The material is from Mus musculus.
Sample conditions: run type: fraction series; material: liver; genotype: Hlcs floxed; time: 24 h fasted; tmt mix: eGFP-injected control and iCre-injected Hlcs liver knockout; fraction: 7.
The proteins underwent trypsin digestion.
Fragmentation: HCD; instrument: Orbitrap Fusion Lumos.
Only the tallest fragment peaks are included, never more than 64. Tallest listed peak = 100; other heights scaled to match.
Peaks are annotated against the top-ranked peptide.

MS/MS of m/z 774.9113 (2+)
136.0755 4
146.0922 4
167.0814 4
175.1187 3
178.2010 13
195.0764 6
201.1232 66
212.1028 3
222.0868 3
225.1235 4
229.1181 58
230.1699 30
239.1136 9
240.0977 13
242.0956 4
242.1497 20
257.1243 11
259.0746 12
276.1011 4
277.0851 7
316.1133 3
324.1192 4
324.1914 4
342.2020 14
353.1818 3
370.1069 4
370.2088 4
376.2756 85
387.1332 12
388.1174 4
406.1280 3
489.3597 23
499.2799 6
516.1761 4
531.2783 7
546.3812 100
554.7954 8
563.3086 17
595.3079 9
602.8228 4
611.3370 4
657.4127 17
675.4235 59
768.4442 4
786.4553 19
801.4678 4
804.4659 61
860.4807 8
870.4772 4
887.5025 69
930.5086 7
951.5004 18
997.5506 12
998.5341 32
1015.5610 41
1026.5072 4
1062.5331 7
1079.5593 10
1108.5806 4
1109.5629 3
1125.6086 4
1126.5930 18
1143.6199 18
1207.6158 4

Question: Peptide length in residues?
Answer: It has 11 residues.

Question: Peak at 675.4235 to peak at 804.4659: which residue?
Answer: Spacing 129.0424 -> glutamate (E), residue mass 129.0426.

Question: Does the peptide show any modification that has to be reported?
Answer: Yes, namely oxidation on M6 and a TMT 6/10/11-plex tag on K11.

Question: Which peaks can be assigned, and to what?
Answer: [(546.3812, "y3"), (376.2756, "y1"), (887.5025, "y6-CH4SO"), (201.1232, "a2"), (804.4659, "y5"), (675.4235, "y4"), (229.1181, "b2"), (1015.5610, "y7-CH4SO"), (230.1699, "tag ion"), (489.3597, "y2"), (242.1497, "int. LQ"), (786.4553, "y5-H2O"), (1143.6199, "y8-CH4SO"), (951.5004, "y6"), (657.4127, "y4-H2O"), (342.2020, "b3"), (259.0746, "int. M[+15.9949]E-H2O"), (257.1243, "int. QQ"), (1079.5593, "y7"), (595.3079, "y8-H2O(2+)"), (531.2783, "y7-H2O(2+)"), (277.0851, "int. M[+15.9949]E"), (1062.5331, "y7-NH3"), (276.1011, "int. QM[+15.9949]"), (388.1174, "int. M[+15.9949]EE-H2O"), (1207.6158, "y8"), (324.1914, "b3-H2O"), (370.2088, "int. LQQ"), (406.1280, "int. M[+15.9949]EE"), (316.1133, "int. EEG")]

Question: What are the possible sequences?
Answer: DLLQQM[+15.9949]EEGLK[+229.1629]
Estimated probability: 0.99
Alternatives: nothing close

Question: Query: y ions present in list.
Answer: y1, y2, y3, y4, y5, y6, y7 and y8.